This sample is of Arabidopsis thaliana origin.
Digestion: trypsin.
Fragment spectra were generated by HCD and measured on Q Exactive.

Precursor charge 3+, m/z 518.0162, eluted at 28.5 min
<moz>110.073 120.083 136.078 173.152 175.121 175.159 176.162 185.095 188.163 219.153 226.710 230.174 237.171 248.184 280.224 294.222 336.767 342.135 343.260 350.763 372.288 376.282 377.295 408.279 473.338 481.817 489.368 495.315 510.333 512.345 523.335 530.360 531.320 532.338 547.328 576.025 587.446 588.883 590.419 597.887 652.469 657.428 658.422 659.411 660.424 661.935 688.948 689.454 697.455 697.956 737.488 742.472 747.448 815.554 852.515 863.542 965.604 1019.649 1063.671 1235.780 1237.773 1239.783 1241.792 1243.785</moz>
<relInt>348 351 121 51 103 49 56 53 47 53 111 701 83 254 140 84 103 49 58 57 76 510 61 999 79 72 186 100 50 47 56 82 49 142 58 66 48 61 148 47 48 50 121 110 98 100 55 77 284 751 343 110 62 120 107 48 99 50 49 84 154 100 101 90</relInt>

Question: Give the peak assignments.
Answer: 376.282 is y1 | 489.368 is y2 | 590.419 is y3 | 737.488 is y4 | 852.515 is y5 | 965.604 is y6 | 294.222 is b1²⁺ | 350.763 is b2²⁺ | 815.554 is b3 | 408.279 is b3²⁺ | 481.817 is b4²⁺ | 1063.671 is b5 | 532.338 is b5²⁺ | 588.883 is b6²⁺ | 523.335 is b5-H2O²⁺ | 512.345 is precursor-NH3³⁺ | 120.083 is immonium F | 230.174 is whole tag

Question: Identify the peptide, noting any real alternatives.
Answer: [TMT6plex]-K[TMT6plex]LDFTLK[TMT6plex]
Confidence: firm

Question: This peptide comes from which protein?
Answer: Synaptotagmin-5 (SYT5, Q8L706), residues 204 to 210 (shared; other genes: 3).

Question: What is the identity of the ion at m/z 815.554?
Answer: m/z 815.554 is labelled b3, which refers to the first 3 residues (KLD), charge 1+.

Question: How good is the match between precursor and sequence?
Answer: Calculated m/z 518.0074 implies an error of +16.9 ppm.